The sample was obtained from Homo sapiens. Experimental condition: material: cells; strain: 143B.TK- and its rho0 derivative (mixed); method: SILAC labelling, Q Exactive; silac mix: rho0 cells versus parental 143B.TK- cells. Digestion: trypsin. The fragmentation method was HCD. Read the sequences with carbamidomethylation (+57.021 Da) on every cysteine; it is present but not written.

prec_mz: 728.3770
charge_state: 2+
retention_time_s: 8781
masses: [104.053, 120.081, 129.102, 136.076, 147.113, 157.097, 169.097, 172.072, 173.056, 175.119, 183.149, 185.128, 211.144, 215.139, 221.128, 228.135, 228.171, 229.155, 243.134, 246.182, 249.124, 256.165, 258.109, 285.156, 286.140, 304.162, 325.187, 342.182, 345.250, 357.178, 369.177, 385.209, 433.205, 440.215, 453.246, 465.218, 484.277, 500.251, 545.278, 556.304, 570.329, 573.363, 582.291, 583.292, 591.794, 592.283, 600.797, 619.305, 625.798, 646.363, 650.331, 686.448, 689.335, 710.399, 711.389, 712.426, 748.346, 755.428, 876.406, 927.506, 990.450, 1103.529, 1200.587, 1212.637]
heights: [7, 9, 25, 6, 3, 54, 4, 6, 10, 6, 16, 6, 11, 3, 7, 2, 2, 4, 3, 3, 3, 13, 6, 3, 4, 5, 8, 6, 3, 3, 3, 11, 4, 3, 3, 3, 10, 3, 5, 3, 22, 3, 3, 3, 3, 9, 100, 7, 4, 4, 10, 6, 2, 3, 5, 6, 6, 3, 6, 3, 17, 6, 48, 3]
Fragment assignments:
y1 +R: 175.12
y2 +E: 304.16
y3 +E: 433.21
y5 +SV: 619.31
y6 +E: 748.35
y7 +Q: 876.41
y8 +N: 990.45
y9 +L: 1103.53
y10 +P: 1200.59
y10++: 600.80
y11++ +V: 650.33
b1 +(carb)-L: 157.10
b2 +V: 256.17
y10-H2O++: 591.79
y10-NH3++: 592.28
a1: 129.10
a2: 228.17
int(PL-CO): 183.15
int(PL): 211.14
int(LN): 228.14
int(QE): 258.11
int(PLN): 325.19
int(PLNQ): 453.25
int(PLNQE): 582.29
Plausible peptides:
1) (carb)-LVPLNQESVEER (0.99)
Mods: carbamylation on the N-terminus
Molecular formula: C61H102N18O23
Monoisotopic mass: 1454.7365 Da
Explained intensity: 65%
Protein match: Nuclear pore complex protein Nup93 (NUP93, Q8N1F7)
Organism: Homo sapiens
Measured neutral mass: 1454.739 Da